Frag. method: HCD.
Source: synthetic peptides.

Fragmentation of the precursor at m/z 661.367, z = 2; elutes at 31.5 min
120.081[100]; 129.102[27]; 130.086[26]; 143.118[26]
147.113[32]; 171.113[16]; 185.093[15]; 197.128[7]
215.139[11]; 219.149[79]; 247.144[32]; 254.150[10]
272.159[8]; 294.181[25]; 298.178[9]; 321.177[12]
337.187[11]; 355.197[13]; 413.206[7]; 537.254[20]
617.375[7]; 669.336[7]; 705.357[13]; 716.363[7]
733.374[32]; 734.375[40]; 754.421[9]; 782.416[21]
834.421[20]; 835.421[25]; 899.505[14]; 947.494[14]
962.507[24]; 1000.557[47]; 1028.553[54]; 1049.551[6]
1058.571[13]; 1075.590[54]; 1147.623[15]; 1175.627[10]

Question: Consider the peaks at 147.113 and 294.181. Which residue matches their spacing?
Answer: The step is 147.068; phenylalanine (F) has residue mass 147.068 and matches it.

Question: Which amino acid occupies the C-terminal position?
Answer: K, lysine.

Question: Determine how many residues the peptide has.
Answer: 11 amino acid residues.

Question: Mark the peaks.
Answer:
147.113	y1 +K
294.181	y2 +F
705.357	y6
962.507	y8 +TR
1075.590	y9 +I
247.144	b2 +FV
617.375	b5 +ITR
899.505	b8 +PAN
1028.553	b9 +E
1175.627	b10 +F
129.102	y1-H2O
130.086	y1-NH3
1058.571	y9-NH3
219.149	a2
1000.557	a9
1147.623	a10
197.128	int(IT-H2O)
215.139	int(IT)
120.081	F immonium

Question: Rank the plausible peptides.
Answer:
1) FVITRPANEFK - very high
Apparently also in the isolation window: GLTTLTPVSESSK (2+), giving b2 171.113, b3 272.159, y3 321.177, y5 537.254, y7 733.374, y8 834.421